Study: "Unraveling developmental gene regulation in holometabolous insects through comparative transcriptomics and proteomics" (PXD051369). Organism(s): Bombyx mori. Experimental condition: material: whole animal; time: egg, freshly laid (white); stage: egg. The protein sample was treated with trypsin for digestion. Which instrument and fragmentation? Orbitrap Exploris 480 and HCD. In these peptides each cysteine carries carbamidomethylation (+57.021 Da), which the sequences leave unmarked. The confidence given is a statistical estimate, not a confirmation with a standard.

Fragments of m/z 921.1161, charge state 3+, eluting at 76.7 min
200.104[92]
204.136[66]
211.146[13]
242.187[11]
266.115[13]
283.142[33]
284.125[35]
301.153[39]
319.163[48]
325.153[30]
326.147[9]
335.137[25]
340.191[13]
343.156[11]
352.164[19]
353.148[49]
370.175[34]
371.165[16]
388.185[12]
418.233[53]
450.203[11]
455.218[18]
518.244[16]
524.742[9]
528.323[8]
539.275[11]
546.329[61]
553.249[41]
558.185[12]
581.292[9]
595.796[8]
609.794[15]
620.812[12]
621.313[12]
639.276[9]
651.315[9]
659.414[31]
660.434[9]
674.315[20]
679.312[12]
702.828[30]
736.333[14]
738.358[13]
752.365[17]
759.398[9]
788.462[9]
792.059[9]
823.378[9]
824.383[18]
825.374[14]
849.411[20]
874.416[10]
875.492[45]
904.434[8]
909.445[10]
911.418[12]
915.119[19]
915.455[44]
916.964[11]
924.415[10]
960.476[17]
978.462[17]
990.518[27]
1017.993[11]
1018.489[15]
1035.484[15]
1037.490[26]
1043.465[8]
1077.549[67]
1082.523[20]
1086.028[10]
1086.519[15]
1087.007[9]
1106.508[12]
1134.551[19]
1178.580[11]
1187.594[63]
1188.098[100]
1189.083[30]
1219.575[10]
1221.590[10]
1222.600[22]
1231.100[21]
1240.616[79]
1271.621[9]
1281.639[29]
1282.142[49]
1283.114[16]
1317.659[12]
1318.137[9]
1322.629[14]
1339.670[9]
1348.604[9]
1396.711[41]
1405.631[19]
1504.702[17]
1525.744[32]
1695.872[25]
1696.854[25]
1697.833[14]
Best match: QATSPIEDSHGIEGVYSDSEIKVDGK, probability 99%
Elemental formula: C117H185N31O46; Theoretical neutral mass: 2760.3090 Da; Precursor error: +6.3 ppm; Bonds covered: 21 of 25; Order not shown by the fragments: Q1-A2, P5-I6, G11-I12, G25-K26
Peaks accounted for: 204.14 [y2 +GK], 319.16 [y3 +D], 418.23 [y4 +V], 546.33 [y5 +K], 659.41 [y6 +I], 788.46 [y7 +E], 875.49 [y8 +S], 990.52 [y9 +D], 1077.55 [y10 +S], 539.28 [y10^2], 1240.62 [y11 +Y], 620.81 [y11^2], 1339.67 [y12 +V], 1396.71 [y13 +G], 1525.74 [y14 +E], 1695.87 [y16 +GI], 916.96 [y17^2 +H], 960.48 [y18^2 +S], 1017.99 [y19^2 +D], 1082.52 [y20^2 +E], 1187.59 [y22^2 +PI], 1231.10 [y23^2 +S], 200.10 [b2 +QA], 301.15 [b3 +T], 388.19 [b4 +S], 528.32 [y5-18], 1222.60 [y11-18], 1178.58 [y22-18^2], 283.14 [b3-18], 284.13 [b3-17], 370.18 [b4-18], 581.29 [b6-17], 824.38 [b8-18], 825.37 [b8-17], 911.42 [b9-18], 524.74 [b10-18^2], 553.25 [b11-18^2], 1219.58 [b12-17], 609.79 [b12-18^2], 1348.60 [b13-17], 674.32 [b13-18^2], 1405.63 [b14-17], 702.83 [b14-18^2], 1504.70 [b15-17], 752.37 [b15-18^2], 1043.47 [b20-17^2], 915.12 [prec-18^3], 211.15 [int(PI)], 242.19 [int(IK)], 340.19 [int(PIE)], 455.22 [int(PIED)], 679.31 [int(PIEDSH)], 621.31 [y11^2 13C], 915.46 [prec-18^3 13C], 1018.49 [y19^2 13C], 1188.10 [y22^2 13C]